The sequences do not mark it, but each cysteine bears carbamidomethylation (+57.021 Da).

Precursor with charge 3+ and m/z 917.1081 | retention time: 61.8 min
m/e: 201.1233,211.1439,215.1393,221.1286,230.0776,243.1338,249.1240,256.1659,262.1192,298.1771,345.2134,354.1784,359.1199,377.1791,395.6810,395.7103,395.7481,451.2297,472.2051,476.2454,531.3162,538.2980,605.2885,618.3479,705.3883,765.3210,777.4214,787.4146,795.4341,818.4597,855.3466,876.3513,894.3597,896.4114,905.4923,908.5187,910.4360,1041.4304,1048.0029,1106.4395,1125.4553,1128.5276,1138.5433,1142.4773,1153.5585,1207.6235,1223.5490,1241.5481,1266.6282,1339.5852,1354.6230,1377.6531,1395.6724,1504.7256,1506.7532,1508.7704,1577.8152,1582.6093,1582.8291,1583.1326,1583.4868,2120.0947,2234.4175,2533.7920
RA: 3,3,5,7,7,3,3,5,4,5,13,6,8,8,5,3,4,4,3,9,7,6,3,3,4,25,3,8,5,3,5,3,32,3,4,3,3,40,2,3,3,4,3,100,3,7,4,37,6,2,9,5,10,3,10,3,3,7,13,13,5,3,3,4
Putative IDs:
1. ELKPQQALENDELVTFECEVSDR - confident, 99%
Mods: only the fixed ones
Molecular formula: C116H185N31O44S
Calculated mass: 2748.2912 Da
Mass error: +4.1 ppm
Matched intensity: 67%
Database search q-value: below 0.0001
Residues the ladder does not order: E1-L2, K3-A7, E9-D11, S21-R23
Ions assigned: 201.1233 = internal VT, 215.1393 = a2, 221.1286 = internal TF-CO, 230.0776 = internal ND, 243.1338 = b2, 249.1240 = internal TF, 354.1784 = internal PQQ, 359.1199 = internal END, 377.1791 = y3, 472.2051 = internal LEND, 476.2454 = y4, 538.2980 = internal PQQAL, 605.2885 = y5, 765.3210 = y6, 777.4214 = b7-H2O, 795.4341 = b7, 876.3513 = y7-H2O, 894.3597 = y7, 908.5187 = b8, 1041.4304 = y8, 1125.4553 = y9-NH3, 1128.5276 = b19-H2O^2, 1142.4773 = y9, 1241.5481 = y10, 1266.6282 = b11, 1354.6230 = y11, 1377.6531 = b12-H2O, 1395.6724 = b12, 1508.7704 = b13

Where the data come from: Organism(s): Schistosoma mansoni. Adult worms perfused from mice at 45 days, fixed in RNAlater, microdissected; sonicated, RapiGest denaturation, reduction/alkylation, trypsin digestion; nano-LC-MS/MS DDA on Q Exactive HF, Orbitrap Fusion (CID/HCD) or Q Exactive (geLC). The sample: material: esophageal fragment; time: adult, 45 days after mouse infection. Protease used: trypsin.